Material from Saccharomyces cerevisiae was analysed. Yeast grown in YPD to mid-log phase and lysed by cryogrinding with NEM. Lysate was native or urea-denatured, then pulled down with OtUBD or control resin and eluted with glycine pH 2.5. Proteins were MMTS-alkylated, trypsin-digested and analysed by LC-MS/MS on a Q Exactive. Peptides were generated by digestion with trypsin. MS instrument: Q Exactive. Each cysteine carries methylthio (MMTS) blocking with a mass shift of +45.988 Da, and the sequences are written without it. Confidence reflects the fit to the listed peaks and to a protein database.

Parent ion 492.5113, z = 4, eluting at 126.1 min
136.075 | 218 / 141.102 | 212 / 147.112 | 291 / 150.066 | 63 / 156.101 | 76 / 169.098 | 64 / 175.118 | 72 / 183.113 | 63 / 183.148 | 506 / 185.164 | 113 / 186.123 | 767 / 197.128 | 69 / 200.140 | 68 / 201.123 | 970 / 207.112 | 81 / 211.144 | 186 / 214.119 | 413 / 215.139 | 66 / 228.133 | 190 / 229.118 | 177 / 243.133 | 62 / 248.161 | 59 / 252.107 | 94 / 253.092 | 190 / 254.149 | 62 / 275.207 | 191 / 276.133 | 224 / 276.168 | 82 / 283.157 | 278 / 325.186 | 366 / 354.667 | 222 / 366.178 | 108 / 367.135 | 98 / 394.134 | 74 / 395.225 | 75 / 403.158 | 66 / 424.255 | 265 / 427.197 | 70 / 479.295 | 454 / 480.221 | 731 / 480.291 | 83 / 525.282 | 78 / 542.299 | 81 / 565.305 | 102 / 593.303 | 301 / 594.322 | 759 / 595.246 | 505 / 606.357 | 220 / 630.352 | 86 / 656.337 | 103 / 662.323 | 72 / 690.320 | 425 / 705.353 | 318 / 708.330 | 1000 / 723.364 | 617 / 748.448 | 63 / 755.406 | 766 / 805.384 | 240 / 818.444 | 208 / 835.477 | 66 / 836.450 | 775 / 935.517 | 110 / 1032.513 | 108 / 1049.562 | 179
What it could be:
- IDHNLDPLNVLEN(+0.98)GFKK	0.99
Calculated monoisotopic mass: 1966.0160 Da
Error: +0.1 ppm
Intensity explained: 75%
Cleavages seen: 14 of 16
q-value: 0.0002
Taxon: Saccharomyces cerevisiae
Explained peaks:
147.112	y1
183.148	int. PL-CO
186.123	int. NV-CO
200.140	int. NL-CO
201.123	a2
211.144	int. PL
214.119	int. NV
215.139	int. LE-CO
228.133	int. NL
229.118	b2
243.133	int. LE
252.107	int. HN
253.092	int. DH
275.207	y2
276.168	int. FK
325.186	int. PLN
354.667	b6^2
366.178	b3
367.135	int. DHN
424.255	int. PLNV
479.295	y4
480.221	b4
525.282	y9^2
565.305	a5
593.303	b5
594.322	y5
630.352	y11^2
690.320	b6-H2O
705.353	y6-H2O
708.330	b6
723.364	y6
805.384	b7
818.444	y7-H2O
836.450	y7
935.517	y8
1032.513	b9
1049.562	y9